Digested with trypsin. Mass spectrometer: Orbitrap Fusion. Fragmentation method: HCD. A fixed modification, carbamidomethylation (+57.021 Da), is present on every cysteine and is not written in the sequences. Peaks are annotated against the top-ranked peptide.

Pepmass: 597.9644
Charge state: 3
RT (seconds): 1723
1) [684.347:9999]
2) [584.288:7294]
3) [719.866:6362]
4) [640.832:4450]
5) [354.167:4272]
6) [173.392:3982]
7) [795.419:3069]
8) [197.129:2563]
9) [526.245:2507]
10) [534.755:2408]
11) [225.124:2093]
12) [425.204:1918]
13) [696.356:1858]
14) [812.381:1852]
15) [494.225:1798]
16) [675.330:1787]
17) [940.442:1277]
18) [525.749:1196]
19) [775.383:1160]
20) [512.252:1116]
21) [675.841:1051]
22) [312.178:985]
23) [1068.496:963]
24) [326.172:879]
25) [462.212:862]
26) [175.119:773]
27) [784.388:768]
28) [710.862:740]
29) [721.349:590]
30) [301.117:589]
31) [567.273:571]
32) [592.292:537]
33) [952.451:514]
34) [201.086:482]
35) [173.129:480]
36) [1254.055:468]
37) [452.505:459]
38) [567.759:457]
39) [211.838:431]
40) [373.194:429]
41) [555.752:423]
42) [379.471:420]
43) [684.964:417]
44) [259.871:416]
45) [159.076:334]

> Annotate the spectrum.
m/z 175.119: y1 +R
m/z 312.178: y2 +H
m/z 675.330: y5 +YAE
m/z 812.381: y6 +H
m/z 940.442: y7 +Q
m/z 1068.496: y8 +Q
m/z 534.755: y8^2
m/z 584.288: y9^2 +V
m/z 640.832: y10^2 +L
m/z 684.347: y11^2 +S
m/z 719.866: y12^2 +A
m/z 784.388: y13^2 +E
m/z 225.124: b2 +(pyro)-QL
m/z 354.167: b3 +E
m/z 425.204: b4 +A
m/z 462.212: y7-17^2
m/z 525.749: y8-18^2
m/z 526.245: y8-17^2
m/z 710.862: y12-18^2
m/z 775.383: y13-18^2
m/z 494.225: b5-18
m/z 197.129: a2
m/z 326.172: a3
m/z 592.292: prec-17^3
m/z 159.076: AS internal
m/z 201.086: EA internal

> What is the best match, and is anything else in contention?
(pyro)-QLEASLVQQHYAEHR (confident, 99%)

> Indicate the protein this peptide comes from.
Nucleoside diphosphate kinase (ndk, A0A0D8FYY3), residues 39 to 53.

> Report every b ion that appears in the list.
b2, b3 and b4.